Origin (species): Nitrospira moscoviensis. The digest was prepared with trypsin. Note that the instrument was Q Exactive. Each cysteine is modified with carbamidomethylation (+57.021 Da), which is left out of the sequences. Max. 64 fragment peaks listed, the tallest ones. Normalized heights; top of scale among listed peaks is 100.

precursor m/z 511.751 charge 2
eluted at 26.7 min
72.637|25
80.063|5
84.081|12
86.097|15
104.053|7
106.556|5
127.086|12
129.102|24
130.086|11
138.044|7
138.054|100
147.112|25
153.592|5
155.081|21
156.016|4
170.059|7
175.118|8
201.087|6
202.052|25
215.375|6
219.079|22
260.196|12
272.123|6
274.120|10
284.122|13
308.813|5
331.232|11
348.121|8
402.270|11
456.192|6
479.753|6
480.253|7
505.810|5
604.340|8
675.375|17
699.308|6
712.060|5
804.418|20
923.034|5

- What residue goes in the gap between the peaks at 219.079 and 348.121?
  A gap of 129.042 fits glutamate (E), residue mass 129.043.

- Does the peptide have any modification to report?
  Yes, modified as follows: oxidation on M2.

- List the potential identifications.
  AM[Oxidation]EAAMAALK
Match confidence: 99%

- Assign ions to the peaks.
  m/z 147.11: y1+
m/z 260.20: y2+
m/z 331.23: y3+
m/z 402.27: y4+
m/z 604.34: y6+
m/z 675.38: y7+
m/z 804.42: y8+
m/z 219.08: b2+
m/z 348.12: b3+
m/z 129.10: y1-H2O+
m/z 130.09: y1-NH3+
m/z 155.08: b2-CH4SO+
m/z 284.12: b3-CH4SO+
m/z 699.31: b8-CH4SO+
m/z 479.75: parent-CH4SO++
m/z 272.12: internal EAA
m/z 274.12: internal AAM
m/z 84.08: imm K-NH3
m/z 86.10: imm L/I
m/z 104.05: imm M
m/z 480.25: parent-CH4SO++ iso1

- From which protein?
  Putative Tol-Pal system protein YbgF (Modular protein) (NITMOv2_3694, A0A0K2GGL8), residues 156 to 165.

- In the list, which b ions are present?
  b2 and b3.

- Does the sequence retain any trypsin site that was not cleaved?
  Zero missed sites.